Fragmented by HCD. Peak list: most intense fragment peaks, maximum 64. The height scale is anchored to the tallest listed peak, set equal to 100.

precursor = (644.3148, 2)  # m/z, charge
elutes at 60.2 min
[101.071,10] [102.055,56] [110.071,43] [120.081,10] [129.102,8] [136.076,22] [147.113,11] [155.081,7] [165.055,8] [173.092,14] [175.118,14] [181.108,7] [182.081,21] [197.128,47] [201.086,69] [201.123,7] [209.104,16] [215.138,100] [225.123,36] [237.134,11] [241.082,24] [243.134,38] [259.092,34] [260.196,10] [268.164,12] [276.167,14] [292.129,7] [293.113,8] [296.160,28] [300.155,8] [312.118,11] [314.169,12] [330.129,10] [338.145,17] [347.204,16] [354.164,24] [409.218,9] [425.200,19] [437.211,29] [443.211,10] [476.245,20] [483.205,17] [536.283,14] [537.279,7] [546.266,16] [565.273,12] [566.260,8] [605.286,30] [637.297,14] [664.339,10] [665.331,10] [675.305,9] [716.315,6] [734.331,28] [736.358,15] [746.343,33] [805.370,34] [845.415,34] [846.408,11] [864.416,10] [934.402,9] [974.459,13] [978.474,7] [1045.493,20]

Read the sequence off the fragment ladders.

The precursor's neutral mass is 1286.615 Da, given m/z 644.3148 and charge 2+.

y series read C-terminus first; origin at water plus a proton (19.018):
y1 182.081: +163.063 = Y
y 546.266: +364.185 = an unresolved gap
y 675.305: +129.039 = E
y 746.343: +71.038 = A
y 845.415: +99.072 = V
y 974.459: +129.044 = E
y 1045.493: +71.034 = A
Last y -> MH+ (whole peptide): 242.13 = possibly E + L/I, or K + N (order not shown)

From a start of one proton (1.007), the b ions read from the N-terminal end:
b2 243.134: +242.127 = possibly E + L/I, or K + N (order not shown)
b3 314.169: +71.035 = A
b4 443.211: +129.042 = E
b 978.474: +535.263 = an unresolved gap
Delta (MH+ - H2O - last b): 291.14 = possibly Q + Y (order not shown)

From b 978.474, y 546.266 and the neutral mass: 236.11 = possibly H + V (order not shown)
From b 978.474, y 182.081 and the neutral mass: 128.07 = Q

These steps get as far as {242.127}AEVAE{236.11}QY, leaving the gaps open.

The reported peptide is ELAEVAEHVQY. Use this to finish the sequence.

The gap of 242.127 is EL, calculated 242.127.
The gap of 236.11 is HV, calculated 236.127.
The peptide's calculated mass is 1286.614 Da.

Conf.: 99%
Peak assignments:
Imm-Q	101.071
a1	102.055
Imm-H	110.071
Imm-Y	136.076
internal AE-CO	173.092
y1	182.081
internal AE	201.086
a2	215.138
b2-H2O	225.123
internal HV	237.134
b2	243.134
y2-H2O	292.129
y2-NH3	293.113
b3-H2O	296.160
internal AEV	300.155
b3	314.169
internal AEH	338.145
b4-H2O	425.200
internal VAEH	437.211
b4	443.211
y4	546.266
y5	675.305
y6	746.343
y7	845.415
y8	974.459
b9	978.474
y9	1045.493